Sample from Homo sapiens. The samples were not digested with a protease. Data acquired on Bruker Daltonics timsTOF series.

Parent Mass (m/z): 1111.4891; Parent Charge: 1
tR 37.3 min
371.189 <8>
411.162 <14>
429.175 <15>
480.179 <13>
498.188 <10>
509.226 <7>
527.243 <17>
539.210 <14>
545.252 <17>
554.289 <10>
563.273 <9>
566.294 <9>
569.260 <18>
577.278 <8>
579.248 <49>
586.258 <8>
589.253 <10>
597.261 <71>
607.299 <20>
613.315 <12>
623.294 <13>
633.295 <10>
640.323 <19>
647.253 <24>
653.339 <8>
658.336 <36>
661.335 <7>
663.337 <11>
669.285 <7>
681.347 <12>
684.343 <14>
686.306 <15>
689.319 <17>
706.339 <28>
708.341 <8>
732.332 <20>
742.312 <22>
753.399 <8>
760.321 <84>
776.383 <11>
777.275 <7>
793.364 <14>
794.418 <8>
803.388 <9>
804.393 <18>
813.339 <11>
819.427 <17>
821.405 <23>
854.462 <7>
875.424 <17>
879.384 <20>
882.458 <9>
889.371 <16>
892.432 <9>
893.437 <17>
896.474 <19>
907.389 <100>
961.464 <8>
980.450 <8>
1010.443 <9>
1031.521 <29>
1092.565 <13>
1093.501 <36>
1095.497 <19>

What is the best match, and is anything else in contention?
THDGSVYFW (0.90)

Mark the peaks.
ion	m/z
b_8	907.389
b_7	760.321
b_6	597.261
b_6-18	579.248
b_7-18	742.312
a_7	732.332
a_8	879.384
a_6	569.260
b_8-18	889.371
b_4	411.162
b_5-18	480.179
b_5	498.188
y_8	1010.443

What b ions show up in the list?
b4, b5, b6, b7 and b8.